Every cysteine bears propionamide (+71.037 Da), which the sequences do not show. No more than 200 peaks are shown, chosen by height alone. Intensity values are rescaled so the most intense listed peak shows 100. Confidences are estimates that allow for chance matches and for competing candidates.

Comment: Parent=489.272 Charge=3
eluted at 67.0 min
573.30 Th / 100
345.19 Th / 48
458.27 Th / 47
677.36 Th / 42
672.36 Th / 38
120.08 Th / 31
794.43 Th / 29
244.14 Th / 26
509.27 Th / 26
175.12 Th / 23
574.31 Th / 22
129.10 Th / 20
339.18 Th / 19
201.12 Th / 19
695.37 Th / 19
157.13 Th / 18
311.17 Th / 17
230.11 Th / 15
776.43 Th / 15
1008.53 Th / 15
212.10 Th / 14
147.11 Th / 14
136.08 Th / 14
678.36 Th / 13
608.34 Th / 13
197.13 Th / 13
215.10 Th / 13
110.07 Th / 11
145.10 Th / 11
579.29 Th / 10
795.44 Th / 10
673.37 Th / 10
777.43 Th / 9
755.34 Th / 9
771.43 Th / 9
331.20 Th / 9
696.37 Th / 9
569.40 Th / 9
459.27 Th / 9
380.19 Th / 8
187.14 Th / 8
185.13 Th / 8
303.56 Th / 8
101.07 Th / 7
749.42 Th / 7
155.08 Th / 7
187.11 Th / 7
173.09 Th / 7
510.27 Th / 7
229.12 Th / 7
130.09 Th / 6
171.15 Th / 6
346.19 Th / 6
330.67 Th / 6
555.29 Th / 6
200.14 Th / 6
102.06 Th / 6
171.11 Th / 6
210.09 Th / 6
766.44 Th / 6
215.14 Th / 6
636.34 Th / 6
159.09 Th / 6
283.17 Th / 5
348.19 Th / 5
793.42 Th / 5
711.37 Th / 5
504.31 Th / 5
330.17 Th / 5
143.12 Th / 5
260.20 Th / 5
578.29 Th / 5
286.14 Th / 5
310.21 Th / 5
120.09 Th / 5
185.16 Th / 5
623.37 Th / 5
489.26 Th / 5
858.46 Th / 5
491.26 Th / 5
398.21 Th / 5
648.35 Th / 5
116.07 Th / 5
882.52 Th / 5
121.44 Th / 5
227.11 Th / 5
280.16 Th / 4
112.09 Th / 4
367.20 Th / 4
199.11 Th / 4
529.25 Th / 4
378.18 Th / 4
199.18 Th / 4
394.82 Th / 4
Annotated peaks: 102.06 (E immonium), 112.09 (R-NH3 immonium), 120.08 (F immonium), 129.10 (y1-H2O), 130.09 (y1-NH3), 147.11 (y1), 227.11 (b2-NH3), 244.14 (b2), 339.18 (y6-H2O 2+), 348.19 (y6 2+), 555.29 (y10 2+), 608.34 (y5), 672.36 (b6), 673.37 (b6 isotope), 677.36 (y6-H2O), 678.36 (y6-H2O isotope), 695.37 (y6), 696.37 (y6 isotope), 771.43 (b7), 776.43 (y7-H2O), 777.43 (y7-H2O isotope), 794.43 (y7), 795.44 (y7 isotope), 858.46 (b8)
Call: RSLVESVSFSLNK
Probability: 98%
Chemical formula: C64H108N18O21
Species: Bos taurus
Specificity: one end was not made by the enzyme

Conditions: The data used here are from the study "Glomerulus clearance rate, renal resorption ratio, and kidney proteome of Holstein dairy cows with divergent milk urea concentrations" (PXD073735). The sample material stems from Bos taurus. Proteolysis was carried out with trypsin. Instrument of acquisition: Q Exactive HF.